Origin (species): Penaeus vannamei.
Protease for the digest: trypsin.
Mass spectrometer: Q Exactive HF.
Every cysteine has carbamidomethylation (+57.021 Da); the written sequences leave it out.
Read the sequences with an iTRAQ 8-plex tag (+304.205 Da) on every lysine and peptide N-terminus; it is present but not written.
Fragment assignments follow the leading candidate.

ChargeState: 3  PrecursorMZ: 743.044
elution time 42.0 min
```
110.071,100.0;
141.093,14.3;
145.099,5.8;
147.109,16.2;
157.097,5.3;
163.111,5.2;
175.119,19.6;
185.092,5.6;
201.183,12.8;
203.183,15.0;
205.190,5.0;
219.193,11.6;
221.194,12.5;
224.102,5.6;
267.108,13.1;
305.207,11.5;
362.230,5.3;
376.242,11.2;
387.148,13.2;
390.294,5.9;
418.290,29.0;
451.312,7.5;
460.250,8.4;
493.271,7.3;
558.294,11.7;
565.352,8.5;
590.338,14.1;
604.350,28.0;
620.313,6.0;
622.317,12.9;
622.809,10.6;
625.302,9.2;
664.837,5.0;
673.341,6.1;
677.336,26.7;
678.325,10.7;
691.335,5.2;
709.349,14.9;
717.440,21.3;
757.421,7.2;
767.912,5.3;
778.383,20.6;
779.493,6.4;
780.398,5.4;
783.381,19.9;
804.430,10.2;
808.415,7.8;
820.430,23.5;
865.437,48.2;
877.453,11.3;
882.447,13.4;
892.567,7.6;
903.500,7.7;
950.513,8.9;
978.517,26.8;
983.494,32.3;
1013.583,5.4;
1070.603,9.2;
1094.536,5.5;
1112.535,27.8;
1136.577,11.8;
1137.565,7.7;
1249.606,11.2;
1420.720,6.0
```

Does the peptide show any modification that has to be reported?
No, none.

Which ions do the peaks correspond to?
y(1)+ +R (175.119); y(5)+ (620.313); y(6)+ +Y (783.381); y(7)+ +V (882.447); y(8)+ +T (983.494); y(9)+ +E (1112.535); y(10)+ +H (1249.606); y(10)++ (625.302); b(1)+ +G (362.230); b(2)+ +M (493.271); b(3)+ +E (622.317); b(4)+ +S (709.349); b(5)+ +V (808.415); b(6)+ +G (865.437); b(7)+ +I (978.517); b(8)++ +H (558.294); b(9)++ +E (622.809); b(10)++ +T (673.341); y(9)-H2O+ (1094.536); b(4)-H2O+ (691.335); internal-VG (157.097); internal-HE (267.108); Imm-H (110.071)

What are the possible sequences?
GMESVGIHETVYNSIMR 0.99

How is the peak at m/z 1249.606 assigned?
It is y(10)+ at m/z 1249.606: the last 10 residues (HETVYNSIMR), charge 1+.

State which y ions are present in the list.
y1, y5, y6, y7, y8, y9 and y10.